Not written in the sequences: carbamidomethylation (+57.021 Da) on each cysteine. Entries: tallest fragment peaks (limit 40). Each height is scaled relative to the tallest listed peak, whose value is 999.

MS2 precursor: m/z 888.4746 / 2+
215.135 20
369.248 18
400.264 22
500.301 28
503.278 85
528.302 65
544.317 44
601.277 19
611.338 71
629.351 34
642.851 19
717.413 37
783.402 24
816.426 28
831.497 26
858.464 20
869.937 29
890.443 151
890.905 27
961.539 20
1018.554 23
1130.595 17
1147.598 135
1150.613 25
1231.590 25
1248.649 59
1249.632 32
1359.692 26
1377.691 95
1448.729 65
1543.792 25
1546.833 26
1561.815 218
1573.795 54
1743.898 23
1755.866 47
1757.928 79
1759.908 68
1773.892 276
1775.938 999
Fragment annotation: 503.278: y4, 717.413: y5, 961.539: y7, 1018.554: y8, 1147.598: y9, 1248.649: y10, 1377.691: y11, 1448.729: y12, 1561.815: y13, 215.135: b2, 528.302: b5, 629.351: b6, 1359.692: y11-H2O, 1543.792: y13-H2O, 611.338: b6-H2O, 1775.938: parent
Proposed peptides:
  TILAETEGMLK[hydroxyisobutyryl]DLQK 0.85
Modified residues: hydroxyisobutyrylation on K11 | Molecular formula: C77H134N18O27S | Explained intensity: 64% | Bonds covered: 9 of 14 | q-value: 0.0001 | Protein: Ribosome-binding protein 1 (Rrbp1, Q99PL5) | Protein positions: 1332-1346 | Species: Mus musculus | Neutral mass: 1774.935 Da

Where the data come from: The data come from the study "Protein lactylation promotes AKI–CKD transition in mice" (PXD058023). The material is from Mus musculus. Recorded for this sample: material: kidney. Peptides were generated by digestion with trypsin. Analysis was carried out on timsTOF Pro. Fragment peaks have been charge-reduced to 1+ wherever their charge could be determined.